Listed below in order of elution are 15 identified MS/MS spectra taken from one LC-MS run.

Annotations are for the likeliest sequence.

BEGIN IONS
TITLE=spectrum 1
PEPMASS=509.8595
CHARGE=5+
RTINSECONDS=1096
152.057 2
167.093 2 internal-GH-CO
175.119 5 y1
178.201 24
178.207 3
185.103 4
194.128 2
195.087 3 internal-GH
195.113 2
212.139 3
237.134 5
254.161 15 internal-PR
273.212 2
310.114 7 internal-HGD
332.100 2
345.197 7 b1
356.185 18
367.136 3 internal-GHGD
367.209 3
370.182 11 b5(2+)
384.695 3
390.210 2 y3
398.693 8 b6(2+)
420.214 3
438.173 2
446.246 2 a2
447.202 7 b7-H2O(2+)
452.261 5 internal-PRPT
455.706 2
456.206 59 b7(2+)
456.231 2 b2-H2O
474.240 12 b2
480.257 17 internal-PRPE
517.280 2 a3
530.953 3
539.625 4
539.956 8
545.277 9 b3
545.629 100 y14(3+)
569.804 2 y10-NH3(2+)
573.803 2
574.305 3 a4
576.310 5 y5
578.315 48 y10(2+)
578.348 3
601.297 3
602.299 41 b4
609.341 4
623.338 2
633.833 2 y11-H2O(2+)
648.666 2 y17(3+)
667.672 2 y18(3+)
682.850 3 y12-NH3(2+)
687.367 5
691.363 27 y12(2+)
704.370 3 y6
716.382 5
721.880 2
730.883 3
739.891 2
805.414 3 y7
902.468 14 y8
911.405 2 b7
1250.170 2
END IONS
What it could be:
#1 [TMT6plex]-DEAGHGDPRPEPRPTQSVQSR	confident, 99%

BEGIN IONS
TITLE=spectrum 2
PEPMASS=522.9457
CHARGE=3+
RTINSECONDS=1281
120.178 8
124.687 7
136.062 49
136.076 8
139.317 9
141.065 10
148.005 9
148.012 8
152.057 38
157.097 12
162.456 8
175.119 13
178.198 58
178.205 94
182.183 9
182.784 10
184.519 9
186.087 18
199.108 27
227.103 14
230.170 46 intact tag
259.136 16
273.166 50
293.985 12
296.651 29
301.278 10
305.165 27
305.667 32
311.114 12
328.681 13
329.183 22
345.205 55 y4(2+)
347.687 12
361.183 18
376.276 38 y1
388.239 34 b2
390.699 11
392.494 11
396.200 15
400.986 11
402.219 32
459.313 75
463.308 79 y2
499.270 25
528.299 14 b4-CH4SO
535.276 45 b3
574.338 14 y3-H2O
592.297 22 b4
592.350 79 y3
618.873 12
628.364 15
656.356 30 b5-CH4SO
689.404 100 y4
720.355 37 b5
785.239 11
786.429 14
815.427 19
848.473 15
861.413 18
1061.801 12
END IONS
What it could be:
#1 [TMT6plex]-ASM[Oxidation]GQASPESK[TMT6plex]	confident, 99%

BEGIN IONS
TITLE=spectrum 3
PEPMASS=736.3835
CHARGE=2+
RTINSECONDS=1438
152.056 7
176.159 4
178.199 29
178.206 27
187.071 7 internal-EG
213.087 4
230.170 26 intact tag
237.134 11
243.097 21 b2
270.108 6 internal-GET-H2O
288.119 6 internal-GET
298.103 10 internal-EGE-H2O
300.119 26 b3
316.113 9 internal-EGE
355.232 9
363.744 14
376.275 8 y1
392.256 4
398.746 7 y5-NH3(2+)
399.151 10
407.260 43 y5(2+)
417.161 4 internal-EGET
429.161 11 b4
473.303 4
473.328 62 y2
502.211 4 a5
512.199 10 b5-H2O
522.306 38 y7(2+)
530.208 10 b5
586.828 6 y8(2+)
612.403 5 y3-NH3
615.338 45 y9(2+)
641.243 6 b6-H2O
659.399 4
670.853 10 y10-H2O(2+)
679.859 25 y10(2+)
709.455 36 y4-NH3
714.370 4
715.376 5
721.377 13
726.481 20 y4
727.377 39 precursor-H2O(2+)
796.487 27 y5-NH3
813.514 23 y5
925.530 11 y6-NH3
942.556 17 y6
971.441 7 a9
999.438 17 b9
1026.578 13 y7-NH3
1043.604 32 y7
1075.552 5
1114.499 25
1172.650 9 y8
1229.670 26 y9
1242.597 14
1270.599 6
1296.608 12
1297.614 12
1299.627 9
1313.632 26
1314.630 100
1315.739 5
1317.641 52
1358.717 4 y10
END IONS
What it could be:
#1 [Acetyl]-AEGETESPRPK[TMT6plex]	confident, 99%

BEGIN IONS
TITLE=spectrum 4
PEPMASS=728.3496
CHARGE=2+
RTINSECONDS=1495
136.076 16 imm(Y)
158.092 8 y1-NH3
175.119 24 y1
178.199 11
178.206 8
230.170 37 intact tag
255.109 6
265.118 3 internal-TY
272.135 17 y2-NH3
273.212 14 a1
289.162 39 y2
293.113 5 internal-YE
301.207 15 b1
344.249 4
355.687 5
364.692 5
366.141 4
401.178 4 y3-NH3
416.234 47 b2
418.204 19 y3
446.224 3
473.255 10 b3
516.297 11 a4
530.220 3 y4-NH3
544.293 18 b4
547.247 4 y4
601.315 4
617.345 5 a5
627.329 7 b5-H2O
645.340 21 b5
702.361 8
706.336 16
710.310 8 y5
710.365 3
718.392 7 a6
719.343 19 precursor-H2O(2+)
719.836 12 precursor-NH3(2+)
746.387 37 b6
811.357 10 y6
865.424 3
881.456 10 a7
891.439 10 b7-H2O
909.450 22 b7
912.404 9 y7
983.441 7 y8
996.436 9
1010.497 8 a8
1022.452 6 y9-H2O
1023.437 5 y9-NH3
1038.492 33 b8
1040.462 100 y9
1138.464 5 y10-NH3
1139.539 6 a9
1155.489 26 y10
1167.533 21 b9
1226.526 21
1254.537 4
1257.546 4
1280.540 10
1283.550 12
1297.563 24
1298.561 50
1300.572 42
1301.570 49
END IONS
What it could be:
#1 [TMT6plex]-ADGATTYEENR	confident, 99%

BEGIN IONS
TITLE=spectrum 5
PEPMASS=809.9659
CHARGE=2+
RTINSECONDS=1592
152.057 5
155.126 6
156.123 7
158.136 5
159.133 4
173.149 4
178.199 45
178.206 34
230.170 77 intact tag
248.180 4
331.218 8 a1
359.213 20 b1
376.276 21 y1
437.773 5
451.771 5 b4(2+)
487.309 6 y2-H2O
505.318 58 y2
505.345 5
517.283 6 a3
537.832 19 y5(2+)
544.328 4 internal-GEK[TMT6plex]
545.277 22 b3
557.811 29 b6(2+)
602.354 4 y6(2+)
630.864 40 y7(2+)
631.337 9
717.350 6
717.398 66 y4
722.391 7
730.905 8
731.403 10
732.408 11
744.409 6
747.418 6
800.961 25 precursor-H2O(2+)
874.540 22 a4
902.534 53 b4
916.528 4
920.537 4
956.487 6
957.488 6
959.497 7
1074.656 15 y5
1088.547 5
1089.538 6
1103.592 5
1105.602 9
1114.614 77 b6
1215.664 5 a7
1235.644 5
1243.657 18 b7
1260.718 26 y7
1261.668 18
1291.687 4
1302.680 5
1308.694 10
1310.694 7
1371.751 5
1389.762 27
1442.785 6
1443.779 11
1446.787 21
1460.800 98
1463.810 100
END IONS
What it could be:
#1 [TMT6plex]-EGEK[TMT6plex]PDEK[TMT6plex]	confident, 98%

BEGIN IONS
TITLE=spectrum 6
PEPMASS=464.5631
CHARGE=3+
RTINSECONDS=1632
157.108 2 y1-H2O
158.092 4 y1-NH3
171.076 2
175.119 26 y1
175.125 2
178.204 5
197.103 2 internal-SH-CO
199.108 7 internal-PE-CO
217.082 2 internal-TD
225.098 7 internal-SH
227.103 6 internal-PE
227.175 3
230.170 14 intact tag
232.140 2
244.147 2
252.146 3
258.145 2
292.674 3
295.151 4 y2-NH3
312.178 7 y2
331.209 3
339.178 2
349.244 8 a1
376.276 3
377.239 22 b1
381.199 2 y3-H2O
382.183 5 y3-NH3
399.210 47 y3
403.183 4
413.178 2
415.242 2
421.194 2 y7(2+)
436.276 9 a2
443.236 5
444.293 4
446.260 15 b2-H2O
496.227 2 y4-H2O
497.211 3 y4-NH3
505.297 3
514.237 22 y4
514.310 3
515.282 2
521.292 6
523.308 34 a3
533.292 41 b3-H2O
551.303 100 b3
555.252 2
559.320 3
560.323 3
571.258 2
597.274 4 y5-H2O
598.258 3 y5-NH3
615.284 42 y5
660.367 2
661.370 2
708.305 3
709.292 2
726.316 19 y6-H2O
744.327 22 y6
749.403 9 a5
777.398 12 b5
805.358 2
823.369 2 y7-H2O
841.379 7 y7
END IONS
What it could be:
#1 [TMT6plex]-FSSPETDSHR	confident, 99%

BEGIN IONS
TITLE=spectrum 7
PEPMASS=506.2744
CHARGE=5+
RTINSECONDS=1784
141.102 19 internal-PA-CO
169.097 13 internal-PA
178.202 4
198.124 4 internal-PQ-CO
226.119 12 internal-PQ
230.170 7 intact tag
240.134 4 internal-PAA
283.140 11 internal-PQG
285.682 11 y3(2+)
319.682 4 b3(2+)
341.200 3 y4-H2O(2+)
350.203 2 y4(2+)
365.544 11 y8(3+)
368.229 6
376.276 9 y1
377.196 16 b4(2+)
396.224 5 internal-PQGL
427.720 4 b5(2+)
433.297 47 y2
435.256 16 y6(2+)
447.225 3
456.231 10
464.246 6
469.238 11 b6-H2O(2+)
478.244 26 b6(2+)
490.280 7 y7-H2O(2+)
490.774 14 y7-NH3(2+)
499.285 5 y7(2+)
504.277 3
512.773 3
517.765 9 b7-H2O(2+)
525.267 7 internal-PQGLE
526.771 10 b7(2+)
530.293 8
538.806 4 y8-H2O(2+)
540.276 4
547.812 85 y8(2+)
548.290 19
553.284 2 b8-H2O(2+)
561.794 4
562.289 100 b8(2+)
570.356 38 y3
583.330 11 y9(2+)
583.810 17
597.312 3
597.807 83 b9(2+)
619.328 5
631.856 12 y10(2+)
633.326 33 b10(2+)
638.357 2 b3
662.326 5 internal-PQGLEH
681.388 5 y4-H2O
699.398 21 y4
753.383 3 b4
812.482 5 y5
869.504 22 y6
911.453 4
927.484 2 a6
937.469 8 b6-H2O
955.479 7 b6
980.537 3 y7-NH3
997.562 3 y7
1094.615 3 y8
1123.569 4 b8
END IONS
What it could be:
#1 [TMT6plex]-HRDDTTPAAAPAPQGLEHGK[TMT6plex]	confident, 99%

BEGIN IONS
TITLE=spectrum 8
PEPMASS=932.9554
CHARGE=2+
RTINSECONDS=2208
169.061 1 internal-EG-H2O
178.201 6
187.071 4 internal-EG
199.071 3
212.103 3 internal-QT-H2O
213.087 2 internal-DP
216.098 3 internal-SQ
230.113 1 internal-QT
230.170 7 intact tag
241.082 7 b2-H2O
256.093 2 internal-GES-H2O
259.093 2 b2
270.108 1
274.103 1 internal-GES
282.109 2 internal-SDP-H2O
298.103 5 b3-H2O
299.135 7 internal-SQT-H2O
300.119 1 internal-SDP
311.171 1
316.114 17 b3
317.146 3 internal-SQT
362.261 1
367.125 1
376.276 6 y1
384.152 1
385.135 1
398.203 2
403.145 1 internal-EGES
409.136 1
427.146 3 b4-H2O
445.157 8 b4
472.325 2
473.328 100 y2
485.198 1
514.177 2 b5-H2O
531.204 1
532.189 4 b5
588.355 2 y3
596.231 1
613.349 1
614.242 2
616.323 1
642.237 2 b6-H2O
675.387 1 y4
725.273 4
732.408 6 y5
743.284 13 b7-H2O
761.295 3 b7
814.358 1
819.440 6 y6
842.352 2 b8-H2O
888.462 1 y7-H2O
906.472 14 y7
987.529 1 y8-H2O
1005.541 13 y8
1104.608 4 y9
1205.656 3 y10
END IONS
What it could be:
#1 [Acetyl]-SEGESQTVVSSGSDPK[TMT6plex]	confident, 99%

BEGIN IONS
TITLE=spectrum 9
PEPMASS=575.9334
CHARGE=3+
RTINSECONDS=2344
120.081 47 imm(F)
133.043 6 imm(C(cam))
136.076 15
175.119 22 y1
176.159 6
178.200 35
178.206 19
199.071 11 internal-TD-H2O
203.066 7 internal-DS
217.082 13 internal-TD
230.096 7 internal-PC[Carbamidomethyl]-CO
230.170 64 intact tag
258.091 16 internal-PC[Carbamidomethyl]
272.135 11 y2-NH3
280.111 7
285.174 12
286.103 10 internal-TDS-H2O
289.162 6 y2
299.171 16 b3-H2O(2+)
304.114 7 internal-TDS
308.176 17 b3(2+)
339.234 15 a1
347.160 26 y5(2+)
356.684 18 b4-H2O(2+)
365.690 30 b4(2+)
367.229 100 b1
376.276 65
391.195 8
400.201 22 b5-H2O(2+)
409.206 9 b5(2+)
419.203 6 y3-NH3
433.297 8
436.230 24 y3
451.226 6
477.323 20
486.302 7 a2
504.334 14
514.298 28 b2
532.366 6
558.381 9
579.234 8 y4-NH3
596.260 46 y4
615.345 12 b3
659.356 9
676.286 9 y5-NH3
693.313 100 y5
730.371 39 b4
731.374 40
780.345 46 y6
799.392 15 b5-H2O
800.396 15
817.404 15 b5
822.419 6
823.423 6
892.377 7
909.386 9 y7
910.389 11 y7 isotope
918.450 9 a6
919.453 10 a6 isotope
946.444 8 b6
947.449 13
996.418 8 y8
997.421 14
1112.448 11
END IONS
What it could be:
#1 [TMT6plex]-HFTDSESPC[Carbamidomethyl]FNR	confident, 99%

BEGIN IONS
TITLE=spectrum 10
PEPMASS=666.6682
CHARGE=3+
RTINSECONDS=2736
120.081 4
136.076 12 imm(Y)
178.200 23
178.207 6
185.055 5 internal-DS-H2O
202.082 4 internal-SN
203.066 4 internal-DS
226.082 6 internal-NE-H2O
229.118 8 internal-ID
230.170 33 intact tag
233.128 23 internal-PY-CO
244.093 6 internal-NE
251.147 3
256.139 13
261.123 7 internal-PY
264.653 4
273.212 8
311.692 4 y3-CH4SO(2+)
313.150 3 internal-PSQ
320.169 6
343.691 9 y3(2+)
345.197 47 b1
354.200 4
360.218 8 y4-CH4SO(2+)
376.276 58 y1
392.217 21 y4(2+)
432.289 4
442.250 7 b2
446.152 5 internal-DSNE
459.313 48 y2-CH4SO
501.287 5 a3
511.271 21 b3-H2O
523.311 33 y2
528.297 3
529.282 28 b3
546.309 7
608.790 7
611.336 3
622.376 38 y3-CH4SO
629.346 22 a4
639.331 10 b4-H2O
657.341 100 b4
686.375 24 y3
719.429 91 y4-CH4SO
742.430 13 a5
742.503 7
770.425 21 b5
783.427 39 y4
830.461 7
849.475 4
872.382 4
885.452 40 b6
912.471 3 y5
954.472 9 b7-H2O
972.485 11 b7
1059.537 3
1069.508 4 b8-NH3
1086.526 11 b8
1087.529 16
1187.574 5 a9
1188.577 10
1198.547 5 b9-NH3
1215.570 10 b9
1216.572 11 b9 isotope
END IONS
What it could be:
#1 [TMT6plex]-DPSQIDSNEPYM[Oxidation]K[TMT6plex]	confident, 99%

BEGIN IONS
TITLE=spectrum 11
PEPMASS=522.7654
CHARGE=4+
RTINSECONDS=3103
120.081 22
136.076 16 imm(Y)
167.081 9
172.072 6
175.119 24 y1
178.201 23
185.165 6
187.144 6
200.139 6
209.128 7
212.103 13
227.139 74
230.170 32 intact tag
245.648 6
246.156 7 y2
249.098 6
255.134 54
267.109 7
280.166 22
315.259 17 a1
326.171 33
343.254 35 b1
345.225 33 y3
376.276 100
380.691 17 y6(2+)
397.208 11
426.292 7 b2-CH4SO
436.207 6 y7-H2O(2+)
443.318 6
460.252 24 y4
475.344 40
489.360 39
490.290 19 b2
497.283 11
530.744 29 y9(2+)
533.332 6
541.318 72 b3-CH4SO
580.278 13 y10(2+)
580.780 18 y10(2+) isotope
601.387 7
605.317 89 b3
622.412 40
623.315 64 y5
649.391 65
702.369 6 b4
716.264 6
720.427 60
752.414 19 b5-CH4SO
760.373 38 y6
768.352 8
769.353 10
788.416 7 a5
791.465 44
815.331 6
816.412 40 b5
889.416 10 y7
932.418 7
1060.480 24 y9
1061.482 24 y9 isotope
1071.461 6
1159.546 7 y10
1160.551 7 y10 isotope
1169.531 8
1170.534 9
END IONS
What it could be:
#1 [TMT6plex]-IM[Oxidation]DPNIVGNEHYDVAR	confident, 99%

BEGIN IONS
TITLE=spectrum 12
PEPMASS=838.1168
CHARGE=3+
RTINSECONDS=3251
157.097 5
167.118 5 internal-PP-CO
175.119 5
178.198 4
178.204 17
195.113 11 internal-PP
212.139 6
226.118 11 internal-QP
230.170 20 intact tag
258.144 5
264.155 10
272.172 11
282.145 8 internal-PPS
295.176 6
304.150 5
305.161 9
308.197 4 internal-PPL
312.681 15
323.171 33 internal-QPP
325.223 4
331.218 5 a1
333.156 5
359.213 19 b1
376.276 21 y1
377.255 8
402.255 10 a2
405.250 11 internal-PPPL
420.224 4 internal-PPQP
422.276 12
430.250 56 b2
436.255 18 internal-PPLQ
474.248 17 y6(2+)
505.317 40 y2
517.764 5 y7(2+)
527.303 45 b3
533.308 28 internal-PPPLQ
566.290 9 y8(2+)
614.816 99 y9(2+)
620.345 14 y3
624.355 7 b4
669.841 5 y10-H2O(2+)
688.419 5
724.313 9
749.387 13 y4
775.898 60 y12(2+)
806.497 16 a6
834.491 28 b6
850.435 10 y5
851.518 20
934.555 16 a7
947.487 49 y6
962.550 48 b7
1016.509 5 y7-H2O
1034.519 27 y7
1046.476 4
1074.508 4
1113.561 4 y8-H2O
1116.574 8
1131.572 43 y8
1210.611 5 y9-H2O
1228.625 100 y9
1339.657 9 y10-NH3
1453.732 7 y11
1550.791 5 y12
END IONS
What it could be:
#1 [TMT6plex]-EAPPPLQPPQPPSPTEDEK[TMT6plex]	confident, 99%

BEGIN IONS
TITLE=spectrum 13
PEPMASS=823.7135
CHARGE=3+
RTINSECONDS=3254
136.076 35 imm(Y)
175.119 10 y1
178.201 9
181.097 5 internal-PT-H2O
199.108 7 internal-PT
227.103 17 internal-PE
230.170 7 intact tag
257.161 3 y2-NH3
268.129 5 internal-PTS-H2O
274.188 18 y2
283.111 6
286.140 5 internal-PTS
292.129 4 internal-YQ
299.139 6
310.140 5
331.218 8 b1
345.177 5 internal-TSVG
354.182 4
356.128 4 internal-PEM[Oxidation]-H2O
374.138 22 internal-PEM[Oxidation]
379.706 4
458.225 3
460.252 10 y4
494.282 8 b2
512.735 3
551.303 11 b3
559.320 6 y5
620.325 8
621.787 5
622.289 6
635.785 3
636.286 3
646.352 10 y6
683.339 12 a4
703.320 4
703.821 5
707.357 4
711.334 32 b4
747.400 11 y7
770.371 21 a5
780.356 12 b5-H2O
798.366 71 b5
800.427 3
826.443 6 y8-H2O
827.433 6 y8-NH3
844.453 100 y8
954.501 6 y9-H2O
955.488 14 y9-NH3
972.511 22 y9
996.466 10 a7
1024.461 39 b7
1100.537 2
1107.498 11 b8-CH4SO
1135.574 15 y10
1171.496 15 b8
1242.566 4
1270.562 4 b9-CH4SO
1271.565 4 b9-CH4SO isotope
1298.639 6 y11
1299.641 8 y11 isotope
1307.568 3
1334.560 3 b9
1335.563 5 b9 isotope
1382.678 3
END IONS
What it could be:
#1 [TMT6plex]-TYGC[Carbamidomethyl]SPEM[Oxidation]YYQPTSVGEVR	confident, 99%

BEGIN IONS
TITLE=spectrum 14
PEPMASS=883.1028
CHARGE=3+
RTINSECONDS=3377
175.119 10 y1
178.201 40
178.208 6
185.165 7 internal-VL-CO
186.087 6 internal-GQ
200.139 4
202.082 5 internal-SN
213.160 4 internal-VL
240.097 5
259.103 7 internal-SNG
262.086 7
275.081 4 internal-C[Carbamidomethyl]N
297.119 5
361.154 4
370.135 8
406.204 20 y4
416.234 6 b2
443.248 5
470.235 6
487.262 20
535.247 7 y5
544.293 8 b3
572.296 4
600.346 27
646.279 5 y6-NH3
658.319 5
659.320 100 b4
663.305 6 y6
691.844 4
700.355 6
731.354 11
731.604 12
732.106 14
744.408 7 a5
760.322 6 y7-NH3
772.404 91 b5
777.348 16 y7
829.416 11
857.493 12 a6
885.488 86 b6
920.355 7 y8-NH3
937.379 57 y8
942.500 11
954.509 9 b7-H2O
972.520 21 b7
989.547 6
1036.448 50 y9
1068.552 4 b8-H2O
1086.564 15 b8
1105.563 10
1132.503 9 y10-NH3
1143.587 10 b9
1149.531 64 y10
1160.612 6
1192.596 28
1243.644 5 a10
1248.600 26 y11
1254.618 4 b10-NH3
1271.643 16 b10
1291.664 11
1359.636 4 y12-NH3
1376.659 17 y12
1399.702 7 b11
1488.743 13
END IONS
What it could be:
#1 [TMT6plex]-GEQDLISNGQQVLVC[Carbamidomethyl]NQEGSSR	confident, 99%

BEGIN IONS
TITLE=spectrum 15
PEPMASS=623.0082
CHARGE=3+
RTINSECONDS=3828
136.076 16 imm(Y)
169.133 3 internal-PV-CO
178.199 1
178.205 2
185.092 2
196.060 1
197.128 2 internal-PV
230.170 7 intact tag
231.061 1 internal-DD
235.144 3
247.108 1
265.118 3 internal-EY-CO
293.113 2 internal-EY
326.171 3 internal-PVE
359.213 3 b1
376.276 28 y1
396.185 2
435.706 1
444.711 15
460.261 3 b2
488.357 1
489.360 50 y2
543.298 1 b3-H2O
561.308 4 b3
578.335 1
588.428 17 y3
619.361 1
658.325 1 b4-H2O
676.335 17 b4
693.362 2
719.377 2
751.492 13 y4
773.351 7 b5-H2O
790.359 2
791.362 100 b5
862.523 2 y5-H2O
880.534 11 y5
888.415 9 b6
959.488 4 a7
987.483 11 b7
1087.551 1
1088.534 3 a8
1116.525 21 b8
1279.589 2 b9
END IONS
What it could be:
#1 [TMT6plex]-ETTDDPVEYVLK[TMT6plex]	confident, 99%

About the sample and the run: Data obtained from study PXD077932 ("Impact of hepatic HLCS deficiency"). The sample under study is from Mus musculus. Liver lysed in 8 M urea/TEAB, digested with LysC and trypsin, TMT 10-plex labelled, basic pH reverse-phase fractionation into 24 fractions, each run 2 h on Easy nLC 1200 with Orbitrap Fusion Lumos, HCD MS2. The sample: run type: fraction series; material: liver; genotype: Hlcs floxed; time: 24 h fasted; tmt mix: eGFP-injected control and iCre-injected Hlcs liver knockout; fraction: 19. Protein digestion was performed with trypsin. Tandem mass spectra were obtained on Orbitrap Fusion Lumos by means of HCD fragmentation.